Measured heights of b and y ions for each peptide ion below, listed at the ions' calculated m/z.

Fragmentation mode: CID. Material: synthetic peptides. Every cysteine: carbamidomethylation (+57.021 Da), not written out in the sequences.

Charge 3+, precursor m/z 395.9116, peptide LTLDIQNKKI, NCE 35
m/z 215.139: 14 [b(2)]
m/z 251.671: 3 [y(4)^2]
m/z 372.242: 20 [y(6)^2]
m/z 388.292: 1 [y(3)]
m/z 429.756: 11 [y(7)^2]
m/z 443.250: 3 [b(4)]
m/z 463.769: 2 [b(8)^2]
m/z 486.298: 100 [y(8)^2]
m/z 502.335: 1 [y(4)]
m/z 527.816: 9 [b(9)^2]
m/z 536.822: 44 [y(9)^2]

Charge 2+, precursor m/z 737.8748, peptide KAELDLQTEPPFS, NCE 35
m/z 350.171: 5 [y(3)]
m/z 442.266: 2 [b(4)]
m/z 447.224: 96 [y(4)]
m/z 557.293: 3 [b(5)]
m/z 576.266: 2 [y(5)]
m/z 611.819: 2 [b(11)^2]
m/z 670.377: 5 [b(6)]
m/z 677.314: 5 [y(6)]
m/z 685.354: 24 [b(12)^2]
m/z 798.436: 4 [b(7)]
m/z 805.373: 4 [y(7)]
m/z 899.483: 5 [b(8)]
m/z 918.457: 2 [y(8)]
m/z 1028.526: 100 [b(9)]
m/z 1125.579: 3 [b(10)]

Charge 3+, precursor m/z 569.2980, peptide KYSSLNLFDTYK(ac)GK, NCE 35
m/z 204.134: 7 [y(2)]
m/z 233.618: 1 [b(4)^2]
m/z 269.155: 1 [y(4)^2]
m/z 292.166: 2 [b(2)]
m/z 319.679: 8 [y(5)^2]
m/z 347.182: 5 [b(6)^2]
m/z 374.240: 17 [y(3)]
m/z 377.193: 12 [y(6)^2]
m/z 379.198: 2 [b(3)]
m/z 403.724: 54 [b(7)^2]
m/z 450.727: 42 [y(7)^2]
m/z 466.230: 2 [b(4)]
m/z 477.258: 74 [b(8)^2]
m/z 507.269: 7 [y(8)^2]
m/z 534.772: 40 [b(9)^2]
m/z 537.303: 31 [y(4)]
m/z 579.314: 8 [b(5)]
m/z 585.295: 17 [b(10)^2]
m/z 620.832: 1 [y(10)^2]
m/z 638.351: 28 [y(5)]
m/z 664.348: 1 [y(11)^2]
m/z 666.827: 5 [b(11)^2]
m/z 693.357: 41 [b(6)]
m/z 751.880: 33 [b(12)^2]
m/z 753.378: 100 [y(6)]
m/z 780.391: 17 [b(13)^2]
m/z 789.396: 6 [y(13)^2]
m/z 806.441: 63 [b(7)]
m/z 900.446: 34 [y(7)]
m/z 953.509: 10 [b(8)]
m/z 1013.530: 2 [y(8)]
m/z 1068.536: 3 [b(9)]

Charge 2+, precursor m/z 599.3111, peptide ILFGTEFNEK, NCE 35
m/z 227.175: 34 [b(2)]
m/z 276.155: 2 [y(2)]
m/z 333.658: 2 [y(5)^2]
m/z 374.244: 9 [b(3)]
m/z 390.198: 9 [y(3)]
m/z 431.265: 5 [b(4)]
m/z 486.227: 50 [y(8)^2]
m/z 532.313: 5 [b(5)]
m/z 537.267: 9 [y(4)]
m/z 542.769: 17 [y(9)^2]
m/z 661.356: 4 [b(6)]
m/z 666.309: 8 [y(5)]
m/z 767.357: 11 [y(6)]
m/z 808.424: 3 [b(7)]
m/z 824.378: 36 [y(7)]
m/z 922.467: 3 [b(8)]
m/z 971.447: 100 [y(8)]
m/z 1051.510: 6 [b(9)]
m/z 1084.531: 3 [y(9)]

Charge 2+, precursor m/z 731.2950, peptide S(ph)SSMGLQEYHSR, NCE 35
m/z 262.151: 5 [y(2)]
m/z 342.070: 2 [b(3)]
m/z 399.210: 11 [y(3)]
m/z 410.191: 3 [y(6)^2]
m/z 466.733: 3 [y(7)^2]
m/z 473.110: 2 [b(4)]
m/z 495.244: 7 [y(8)^2]
m/z 530.132: 1 [b(5)]
m/z 560.764: 100 [y(9)^2]
m/z 562.273: 19 [y(4)]
m/z 600.723: 4 [b(10)^2]
m/z 604.280: 1 [y(10)^2]
m/z 643.216: 3 [b(6)]
m/z 644.239: 26 [b(11)^2]
m/z 647.796: 5 [y(11)^2]
m/z 691.316: 28 [y(5)]
m/z 771.274: 2 [b(7)]
m/z 819.374: 19 [y(6)]
m/z 900.317: 1 [b(8)]
m/z 932.458: 6 [y(7)]
m/z 989.480: 18 [y(8)]
m/z 1120.520: 23 [y(9)]
m/z 1200.439: 4 [b(10)]

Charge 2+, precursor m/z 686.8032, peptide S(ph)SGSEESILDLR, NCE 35
m/z 255.038: 2 [b(2)]
m/z 288.203: 39 [y(2)]
m/z 312.059: 2 [b(3)]
m/z 399.091: 5 [b(4)]
m/z 403.230: 30 [y(3)]
m/z 423.240: 2 [y(7)^2]
m/z 487.761: 8 [y(8)^2]
m/z 516.314: 43 [y(4)]
m/z 528.134: 9 [b(5)]
m/z 531.277: 16 [y(9)^2]
m/z 559.788: 11 [y(10)^2]
m/z 603.304: 7 [y(11)^2]
m/z 629.398: 100 [y(5)]
m/z 657.176: 14 [b(6)]
m/z 716.430: 28 [y(6)]
m/z 845.473: 28 [y(7)]
m/z 857.292: 5 [b(8)]
m/z 970.377: 8 [b(9)]
m/z 974.515: 12 [y(8)]
m/z 1061.547: 13 [y(9)]
m/z 1085.403: 11 [b(10)]
m/z 1118.569: 2 [y(10)]
m/z 1198.488: 3 [b(11)]